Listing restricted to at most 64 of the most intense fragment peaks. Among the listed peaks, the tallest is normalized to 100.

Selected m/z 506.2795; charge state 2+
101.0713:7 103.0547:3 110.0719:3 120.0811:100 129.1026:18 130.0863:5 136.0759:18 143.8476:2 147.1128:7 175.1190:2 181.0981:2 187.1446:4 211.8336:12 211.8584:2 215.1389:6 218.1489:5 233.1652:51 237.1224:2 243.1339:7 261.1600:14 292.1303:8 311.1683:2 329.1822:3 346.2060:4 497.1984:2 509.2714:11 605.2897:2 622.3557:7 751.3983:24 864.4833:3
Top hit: FLELYQAK
Probability: 99%
Modified residues: none | Chemical formula: C49H74N10O13 | Monoisotopic mass: 1010.5437 Da | Mass error: +0.8 ppm | Explained intensity: 88% | Bond coverage: 7 of 7 | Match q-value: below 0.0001 | Species: Bacillus subtilis
Peak labels: 147.1128 (y1), 218.1489 (y2), 346.2060 (y3), 509.2714 (y4), 622.3557 (y5), 751.3983 (y6), 864.4833 (y7), 261.1600 (b2), 129.1026 (y1-H2O), 130.0863 (y1-NH3), 329.1822 (y3-NH3), 233.1652 (a2), 215.1389 (int. LE-CO), 243.1339 (int. LE), 292.1303 (int. YQ), 101.0713 (imm Q), 120.0811 (imm F), 136.0759 (imm Y)

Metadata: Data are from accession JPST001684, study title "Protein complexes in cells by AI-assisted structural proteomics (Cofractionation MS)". Sample species: Bacillus subtilis subsp. subtilis str. 168. Experimental condition: strain: 168. The digestion used trypsin. Instrument for these spectra: Q Exactive.